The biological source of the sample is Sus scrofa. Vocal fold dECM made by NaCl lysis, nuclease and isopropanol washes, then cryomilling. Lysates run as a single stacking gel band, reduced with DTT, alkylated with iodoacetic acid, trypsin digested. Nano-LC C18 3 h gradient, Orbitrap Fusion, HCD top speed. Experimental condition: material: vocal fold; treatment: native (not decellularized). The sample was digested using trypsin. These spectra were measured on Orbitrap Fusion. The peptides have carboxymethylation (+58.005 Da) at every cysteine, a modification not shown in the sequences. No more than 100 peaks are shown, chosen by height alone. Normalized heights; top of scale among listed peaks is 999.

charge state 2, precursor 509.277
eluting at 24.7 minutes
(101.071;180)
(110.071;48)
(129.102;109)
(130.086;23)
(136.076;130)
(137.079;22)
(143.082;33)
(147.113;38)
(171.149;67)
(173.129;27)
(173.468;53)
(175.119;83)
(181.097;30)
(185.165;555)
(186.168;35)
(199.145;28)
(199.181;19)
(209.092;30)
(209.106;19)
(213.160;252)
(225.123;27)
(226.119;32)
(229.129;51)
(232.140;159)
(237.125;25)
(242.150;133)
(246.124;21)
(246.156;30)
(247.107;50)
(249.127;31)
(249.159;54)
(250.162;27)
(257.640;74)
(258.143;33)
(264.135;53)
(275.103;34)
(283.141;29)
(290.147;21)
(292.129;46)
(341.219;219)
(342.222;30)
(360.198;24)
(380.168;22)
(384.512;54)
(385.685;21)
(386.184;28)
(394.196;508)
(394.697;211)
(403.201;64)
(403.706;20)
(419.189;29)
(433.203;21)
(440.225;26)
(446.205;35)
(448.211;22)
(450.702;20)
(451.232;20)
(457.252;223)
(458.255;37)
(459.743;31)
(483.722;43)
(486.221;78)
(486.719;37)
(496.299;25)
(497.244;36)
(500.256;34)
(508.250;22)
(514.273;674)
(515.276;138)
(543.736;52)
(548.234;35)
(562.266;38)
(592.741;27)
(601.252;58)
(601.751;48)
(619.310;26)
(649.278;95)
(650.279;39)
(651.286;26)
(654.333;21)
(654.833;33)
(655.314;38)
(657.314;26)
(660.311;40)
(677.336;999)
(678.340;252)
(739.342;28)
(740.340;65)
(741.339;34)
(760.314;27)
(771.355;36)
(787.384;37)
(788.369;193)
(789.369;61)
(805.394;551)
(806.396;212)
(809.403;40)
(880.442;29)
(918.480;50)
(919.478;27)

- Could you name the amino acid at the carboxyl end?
  Residue: arginine (R).

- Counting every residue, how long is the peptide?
  Residues: 9.

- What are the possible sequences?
  VLQYGPQGR
Estimated confidence: confident

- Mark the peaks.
  101.07 imm Q; 136.08 imm Y; 137.08 imm Y M+1; 175.12 y1; 185.17 a2; 186.17 a2 M+1; 213.16 b2; 226.12 int PQ; 229.13 y4²⁺; 232.14 y2; 242.15 int LQ; 249.13 y5-NH3²⁺; 257.64 y5²⁺; 258.14 y5²⁺ M+1; 264.14 int QY-CO; 283.14 int GPQ; 292.13 int QY; 341.22 b3; 342.22 b3 M+1; 360.20 y3; 403.20 y7²⁺; 403.71 y7²⁺ M+1; 440.23 y4-NH3; 446.21 int QYGP; 451.23 y8-NH3²⁺; 457.25 y4; 458.26 y4 M+1; 459.74 y8²⁺; 497.24 y5-NH3; 514.27 y5; 515.28 y5 M+1; 660.31 y6-NH3; 677.34 y6; 678.34 y6 M+1; 788.37 y7-NH3; 789.37 y7-NH3 M+1; 805.39 y7; 806.40 y7 M+1; 918.48 y8; 919.48 y8 M+1

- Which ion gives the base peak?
  Ion y6 is the peak at m/z 677.336: the last 6 residues (YGPQGR), charge 1+.